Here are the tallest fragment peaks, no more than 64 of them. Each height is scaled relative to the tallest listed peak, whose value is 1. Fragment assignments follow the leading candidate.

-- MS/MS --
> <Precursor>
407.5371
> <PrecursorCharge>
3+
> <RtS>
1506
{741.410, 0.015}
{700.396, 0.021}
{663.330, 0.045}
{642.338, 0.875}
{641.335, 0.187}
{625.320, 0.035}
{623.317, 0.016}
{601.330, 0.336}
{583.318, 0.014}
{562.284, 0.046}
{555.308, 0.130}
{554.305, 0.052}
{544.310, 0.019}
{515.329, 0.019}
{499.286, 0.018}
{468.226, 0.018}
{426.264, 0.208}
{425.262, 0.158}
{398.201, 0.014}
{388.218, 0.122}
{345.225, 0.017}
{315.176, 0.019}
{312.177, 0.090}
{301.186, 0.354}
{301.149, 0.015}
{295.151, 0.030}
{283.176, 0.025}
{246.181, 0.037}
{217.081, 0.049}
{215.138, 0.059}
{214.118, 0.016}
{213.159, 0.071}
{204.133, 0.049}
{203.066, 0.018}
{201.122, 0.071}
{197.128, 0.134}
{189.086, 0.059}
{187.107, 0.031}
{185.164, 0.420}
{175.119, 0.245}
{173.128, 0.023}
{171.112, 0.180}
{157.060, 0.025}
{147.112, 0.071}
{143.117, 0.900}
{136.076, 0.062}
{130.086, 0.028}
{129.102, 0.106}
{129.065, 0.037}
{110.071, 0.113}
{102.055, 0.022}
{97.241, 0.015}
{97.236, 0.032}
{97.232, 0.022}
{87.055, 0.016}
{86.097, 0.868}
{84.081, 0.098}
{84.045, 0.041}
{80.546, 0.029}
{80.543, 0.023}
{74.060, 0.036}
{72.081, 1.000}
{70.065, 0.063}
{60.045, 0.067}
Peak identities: 147.112 y1, 74.060 y1(2+), 204.133 y2, 562.284 y5, 663.330 y6, 129.102 y1-18, 130.086 y1-17, 187.107 y2-17, 102.055 a1, 215.138 a2, 60.045 imm S, 84.045 imm E-18, 84.081 imm K-17, 86.097 imm L/I
Proposed sequence: EISDLTDDKGK - 0.90
Precursor error: -3.1 ppm; Explained intensity: 19%; Bonds covered: 4 of 10; Observed mass: 1219.589 Da
Another precursor seems to contribute: LVGGVSPGK [z=2] - 213.159 b2, 301.186 y3, 388.218 y4, 544.310 y6, 601.330 y7, 700.396 y8

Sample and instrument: In terms of species, the sample is from Schistosoma mansoni. The sample: material: esophageal fragment of adult worm; time: adult, 45 days after mouse infection. The digest was prepared with trypsin. The mass spectrometer used for acquisition was Q Exactive HF.